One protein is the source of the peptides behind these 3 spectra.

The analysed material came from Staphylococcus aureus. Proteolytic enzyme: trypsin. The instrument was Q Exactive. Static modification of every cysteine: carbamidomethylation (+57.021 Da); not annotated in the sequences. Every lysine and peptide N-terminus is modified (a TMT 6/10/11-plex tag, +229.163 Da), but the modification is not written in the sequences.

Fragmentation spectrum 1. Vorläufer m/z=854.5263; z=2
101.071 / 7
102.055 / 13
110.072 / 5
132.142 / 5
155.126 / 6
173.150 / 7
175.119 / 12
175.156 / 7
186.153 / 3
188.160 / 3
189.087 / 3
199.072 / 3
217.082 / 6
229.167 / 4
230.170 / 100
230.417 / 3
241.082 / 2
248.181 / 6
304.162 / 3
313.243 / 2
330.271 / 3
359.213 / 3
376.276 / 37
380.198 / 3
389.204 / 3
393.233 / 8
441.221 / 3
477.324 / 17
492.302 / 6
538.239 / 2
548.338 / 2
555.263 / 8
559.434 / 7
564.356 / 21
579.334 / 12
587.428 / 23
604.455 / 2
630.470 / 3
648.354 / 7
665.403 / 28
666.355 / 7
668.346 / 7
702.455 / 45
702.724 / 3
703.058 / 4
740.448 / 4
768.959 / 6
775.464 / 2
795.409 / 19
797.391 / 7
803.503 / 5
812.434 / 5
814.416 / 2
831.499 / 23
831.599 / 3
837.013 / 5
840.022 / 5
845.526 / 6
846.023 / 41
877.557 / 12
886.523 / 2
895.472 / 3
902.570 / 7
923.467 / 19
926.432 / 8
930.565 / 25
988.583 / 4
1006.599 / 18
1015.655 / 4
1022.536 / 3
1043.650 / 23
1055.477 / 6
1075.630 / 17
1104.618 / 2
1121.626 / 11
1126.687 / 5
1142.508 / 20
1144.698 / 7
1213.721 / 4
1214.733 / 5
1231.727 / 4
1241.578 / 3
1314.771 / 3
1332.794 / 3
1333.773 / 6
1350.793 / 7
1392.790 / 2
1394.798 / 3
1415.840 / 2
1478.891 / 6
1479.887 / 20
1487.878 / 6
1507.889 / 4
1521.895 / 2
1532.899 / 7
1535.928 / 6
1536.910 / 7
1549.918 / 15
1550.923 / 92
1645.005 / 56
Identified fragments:
* 376.28 = y1
* 477.32 = y2
* 564.36 = y3
* 665.40 = y4
* 877.56 = y6
* 1006.60 = y7
* 1121.63 = y8
* 587.43 = b1
* 702.46 = b2
* 831.50 = b3
* 930.57 = b4
* 1043.65 = b5
* 1144.70 = b6
* 1231.73 = b7
* 988.58 = y7-H2O
* 1126.69 = b6-H2O
* 1213.72 = b7-H2O
* 1314.77 = b8-H2O
* 559.43 = a1
* 803.50 = a3
* 902.57 = a4
* 1015.66 = a5
* 845.53 = prec-H2O++
* 102.06 = immonium E
* 230.17 = whole tag
* 1214.73 = b7-H2O M+1
Best match: KDEVITSTK
Reliability: 0.99

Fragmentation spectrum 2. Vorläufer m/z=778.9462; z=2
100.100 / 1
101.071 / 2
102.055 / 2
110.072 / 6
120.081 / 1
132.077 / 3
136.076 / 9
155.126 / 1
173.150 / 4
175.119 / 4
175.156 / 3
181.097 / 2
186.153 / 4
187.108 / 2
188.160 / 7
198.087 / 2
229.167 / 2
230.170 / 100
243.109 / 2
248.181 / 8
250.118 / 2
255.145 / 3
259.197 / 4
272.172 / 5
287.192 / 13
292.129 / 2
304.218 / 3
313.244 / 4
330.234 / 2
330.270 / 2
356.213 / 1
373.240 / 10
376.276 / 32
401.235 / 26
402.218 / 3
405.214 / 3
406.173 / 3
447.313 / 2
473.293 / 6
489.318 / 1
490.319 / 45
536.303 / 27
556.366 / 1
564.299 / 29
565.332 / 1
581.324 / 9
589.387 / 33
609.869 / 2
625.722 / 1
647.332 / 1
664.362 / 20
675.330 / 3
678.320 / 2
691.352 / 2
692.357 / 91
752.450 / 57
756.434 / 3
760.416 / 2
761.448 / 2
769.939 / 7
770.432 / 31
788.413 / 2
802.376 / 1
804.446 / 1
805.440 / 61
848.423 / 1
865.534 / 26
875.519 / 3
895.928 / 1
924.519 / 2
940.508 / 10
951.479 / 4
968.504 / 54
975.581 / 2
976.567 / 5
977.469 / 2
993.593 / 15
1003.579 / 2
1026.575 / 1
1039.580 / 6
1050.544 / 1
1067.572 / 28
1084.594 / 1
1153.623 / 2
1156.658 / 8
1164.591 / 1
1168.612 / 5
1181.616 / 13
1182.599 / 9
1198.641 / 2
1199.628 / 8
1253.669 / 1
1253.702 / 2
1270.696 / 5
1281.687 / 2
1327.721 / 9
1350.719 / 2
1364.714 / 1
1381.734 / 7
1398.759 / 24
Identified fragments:
* 376.28 = y1
* 490.32 = y2
* 589.39 = y3
* 752.45 = y4
* 865.53 = y5
* 993.59 = y6
* 1156.66 = y7
* 1270.70 = y8
* 287.19 = b1
* 401.24 = b2
* 564.30 = b3
* 692.36 = b4
* 805.44 = b5
* 968.50 = b6
* 1067.57 = b7
* 1181.62 = b8
* 473.29 = y2-NH3
* 976.57 = y6-NH3
* 1253.67 = y8-NH3
* 675.33 = b4-NH3
* 788.41 = b5-NH3
* 951.48 = b6-NH3
* 1050.54 = b7-NH3
* 1164.59 = b8-NH3
* 259.20 = a1
* 373.24 = a2
* 536.30 = a3
* 664.36 = a4
* 940.51 = a6
* 1039.58 = a7
* 1153.62 = a8
* 769.94 = prec-H2O++
* 770.43 = prec-NH3++
* 292.13 = internal YQ
* 405.21 = internal YQI
* 406.17 = internal NYQ
* 101.07 = immonium Q
* 136.08 = immonium Y
* 230.17 = whole tag
Best match: GNYQIYVNK
Reliability: 0.99

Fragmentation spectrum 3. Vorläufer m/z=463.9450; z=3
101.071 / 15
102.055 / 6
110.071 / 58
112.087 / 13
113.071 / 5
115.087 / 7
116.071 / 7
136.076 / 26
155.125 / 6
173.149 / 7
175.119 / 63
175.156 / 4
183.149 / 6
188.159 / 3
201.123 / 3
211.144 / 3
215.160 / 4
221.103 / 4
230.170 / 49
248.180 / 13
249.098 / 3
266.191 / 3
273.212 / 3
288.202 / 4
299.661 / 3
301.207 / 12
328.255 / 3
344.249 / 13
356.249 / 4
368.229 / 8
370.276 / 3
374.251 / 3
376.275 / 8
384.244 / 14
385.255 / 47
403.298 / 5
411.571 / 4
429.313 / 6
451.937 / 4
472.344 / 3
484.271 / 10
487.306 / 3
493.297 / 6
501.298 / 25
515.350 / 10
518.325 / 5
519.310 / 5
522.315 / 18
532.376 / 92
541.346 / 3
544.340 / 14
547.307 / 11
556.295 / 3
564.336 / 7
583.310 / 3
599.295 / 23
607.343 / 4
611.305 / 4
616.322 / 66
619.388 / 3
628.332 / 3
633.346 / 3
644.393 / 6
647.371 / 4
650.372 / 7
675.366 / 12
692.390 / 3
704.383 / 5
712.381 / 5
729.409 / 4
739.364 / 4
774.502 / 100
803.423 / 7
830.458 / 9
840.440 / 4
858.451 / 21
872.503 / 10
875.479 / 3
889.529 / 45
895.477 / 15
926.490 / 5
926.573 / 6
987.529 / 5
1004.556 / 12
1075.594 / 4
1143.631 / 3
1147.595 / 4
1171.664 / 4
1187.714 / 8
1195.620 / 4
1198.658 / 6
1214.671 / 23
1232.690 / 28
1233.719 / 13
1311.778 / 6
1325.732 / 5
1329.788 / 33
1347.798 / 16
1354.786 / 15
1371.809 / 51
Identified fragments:
* 175.12 = y1
* 532.38 = y2
* 774.50 = y4
* 889.53 = y5
* 1004.56 = y6
* 501.30 = b2
* 616.32 = b3
* 729.41 = b4
* 858.45 = b5
* 515.35 = y2-NH3
* 644.39 = y3-NH3
* 872.50 = y5-NH3
* 987.53 = y6-NH3
* 484.27 = b2-NH3
* 599.30 = b3-NH3
* 299.66 = b3-H2O++
* 712.38 = b4-NH3
* 840.44 = b5-H2O
* 830.46 = a5
* 102.06 = immonium E
* 112.09 = immonium R-NH3
* 230.17 = whole tag
Best match: RDDLEKR
Reliability: 0.99

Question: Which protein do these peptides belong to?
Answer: Exodeoxyribonuclease 7 large subunit (xseA, P67449).

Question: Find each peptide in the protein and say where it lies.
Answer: GNYQIYVNK (90-98), RDDLEKR (315-321), KDEVITSTK (408-416).

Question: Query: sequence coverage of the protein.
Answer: Together they cover 25 out of 445 residues (6%).